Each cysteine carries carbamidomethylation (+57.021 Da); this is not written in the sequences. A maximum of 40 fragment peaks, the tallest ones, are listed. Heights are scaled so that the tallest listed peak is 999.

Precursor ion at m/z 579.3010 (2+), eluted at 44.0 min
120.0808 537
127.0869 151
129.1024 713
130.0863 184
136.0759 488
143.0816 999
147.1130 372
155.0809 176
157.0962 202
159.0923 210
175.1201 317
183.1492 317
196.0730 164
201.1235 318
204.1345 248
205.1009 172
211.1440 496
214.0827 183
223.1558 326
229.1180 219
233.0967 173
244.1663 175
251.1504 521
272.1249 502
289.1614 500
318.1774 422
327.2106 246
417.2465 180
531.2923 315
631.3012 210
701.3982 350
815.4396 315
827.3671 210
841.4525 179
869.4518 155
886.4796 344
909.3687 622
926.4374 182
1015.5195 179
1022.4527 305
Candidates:
1. [+43.0058]-VEANGLNVNGK - fairly confident, 85%
Mods: carbamylation on the N-terminus
Formula: C47H80N16O18
Calculated monoisotopic mass: 1156.5837 Da
Mass error: +3.3 ppm
Bond coverage: 9 of 10
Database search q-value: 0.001
Observed mass: 1156.587 Da
Residues the ladder does not order: G5-L6
Peaks accounted for:
b1: 143.0816
y1-H2O: 129.1024
b2: 272.1249
y3: 318.1774
y1: 147.1130
y7: 701.3982
y9: 886.4796
y8: 815.4396
y5: 531.2923
y2: 204.1345
y1-NH3: 130.0863
y4: 417.2465
y10: 1015.5195
y9-NH3: 869.4518

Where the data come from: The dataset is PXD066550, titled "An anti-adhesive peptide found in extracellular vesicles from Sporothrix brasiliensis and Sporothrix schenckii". The sample was obtained from Sporothrix sp. Extracellular vesicles were isolated from two sporotrichosis agents, Sporothrix brasiliensis and Sporothrix schenckii, grown on solid medium, and their protein cargo was characterised by label-free proteomics to find shared and species-specific components. Three biological replicates per species were run, mostly in technical duplicate. The proteins underwent trypsin digestion. Spectra from Orbitrap Exploris 480, fragmentation method HCD.